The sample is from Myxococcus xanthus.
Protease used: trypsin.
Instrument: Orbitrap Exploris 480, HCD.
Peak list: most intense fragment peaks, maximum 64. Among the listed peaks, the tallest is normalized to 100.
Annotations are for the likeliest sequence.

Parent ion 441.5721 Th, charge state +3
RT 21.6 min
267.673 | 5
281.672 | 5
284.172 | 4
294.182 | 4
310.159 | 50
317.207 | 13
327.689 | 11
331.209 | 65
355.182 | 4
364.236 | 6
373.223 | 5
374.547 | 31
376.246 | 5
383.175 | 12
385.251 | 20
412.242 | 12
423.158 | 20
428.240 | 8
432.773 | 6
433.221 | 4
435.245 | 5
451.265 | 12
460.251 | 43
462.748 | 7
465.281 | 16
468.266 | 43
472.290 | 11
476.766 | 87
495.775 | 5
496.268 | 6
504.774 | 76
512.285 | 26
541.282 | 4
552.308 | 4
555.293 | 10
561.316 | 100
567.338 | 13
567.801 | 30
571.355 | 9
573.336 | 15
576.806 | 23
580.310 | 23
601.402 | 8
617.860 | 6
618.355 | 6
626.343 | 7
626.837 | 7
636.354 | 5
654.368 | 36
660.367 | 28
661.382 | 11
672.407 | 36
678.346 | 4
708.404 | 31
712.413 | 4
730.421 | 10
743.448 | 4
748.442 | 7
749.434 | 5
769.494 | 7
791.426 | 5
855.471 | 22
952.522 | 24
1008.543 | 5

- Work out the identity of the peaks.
  451.265 (y(3) +YIR) | 580.310 (y(4) +E) | 708.404 (y(5) +K) | 855.471 (y(6) +F) | 428.240 (y(6)++) | 952.522 (y(7) +P) | 476.766 (y(7)++) | 512.285 (y(8)++ +A) | 576.806 (y(9)++ +E) | 626.343 (y(10)++ +V) | 567.801 (y(9)-H2O++) | 373.223 (internal-PFK)

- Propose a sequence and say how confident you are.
  1) AVEAPFKEYIR, probability 0.90
Probably co-isolated: LIHTPVSLEVGR, charge 3, m/z 440.93; its peaks: 331.209 (y(3)) | 364.236 (b(3)) | 460.251 (y(4)) | 465.281 (b(4)) | 573.336 (y(5)) | 660.367 (y(6))